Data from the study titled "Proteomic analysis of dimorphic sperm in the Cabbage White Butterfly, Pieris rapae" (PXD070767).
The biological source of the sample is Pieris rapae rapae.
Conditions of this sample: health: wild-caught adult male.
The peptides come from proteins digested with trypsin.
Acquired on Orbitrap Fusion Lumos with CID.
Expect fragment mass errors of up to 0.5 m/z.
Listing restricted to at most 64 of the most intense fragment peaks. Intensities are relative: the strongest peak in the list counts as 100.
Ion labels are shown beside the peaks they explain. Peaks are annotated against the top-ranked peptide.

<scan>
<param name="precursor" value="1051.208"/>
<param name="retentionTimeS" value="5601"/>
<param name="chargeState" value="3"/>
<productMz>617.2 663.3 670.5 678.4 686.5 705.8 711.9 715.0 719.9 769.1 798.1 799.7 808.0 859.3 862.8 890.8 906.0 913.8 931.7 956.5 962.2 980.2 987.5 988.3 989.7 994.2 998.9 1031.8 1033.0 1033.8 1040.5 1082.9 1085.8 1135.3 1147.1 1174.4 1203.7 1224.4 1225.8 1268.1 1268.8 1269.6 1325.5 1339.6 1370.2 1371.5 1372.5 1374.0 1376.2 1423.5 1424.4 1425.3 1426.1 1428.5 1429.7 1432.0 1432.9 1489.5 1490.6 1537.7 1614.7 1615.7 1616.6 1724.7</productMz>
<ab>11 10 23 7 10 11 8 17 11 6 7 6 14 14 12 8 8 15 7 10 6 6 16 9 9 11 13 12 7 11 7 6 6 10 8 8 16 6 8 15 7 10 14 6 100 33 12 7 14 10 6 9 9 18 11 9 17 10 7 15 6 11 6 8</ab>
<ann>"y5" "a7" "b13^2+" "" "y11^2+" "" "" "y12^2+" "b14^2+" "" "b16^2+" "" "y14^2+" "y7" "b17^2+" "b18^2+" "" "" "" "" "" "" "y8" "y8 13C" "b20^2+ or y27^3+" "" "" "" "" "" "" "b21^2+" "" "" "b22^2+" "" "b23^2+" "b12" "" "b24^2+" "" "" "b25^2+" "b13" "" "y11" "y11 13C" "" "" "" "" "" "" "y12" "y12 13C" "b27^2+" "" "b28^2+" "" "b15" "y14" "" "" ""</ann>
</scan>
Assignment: IAIGHQAYSAVIDVVGEGPTWQLENTLNR [high, 99%]
Calculated monoisotopic mass: 3150.6098 Da | Explained intensity: 47% | Cleavages seen: 14 of 28 | Observed mass: 3150.602 Da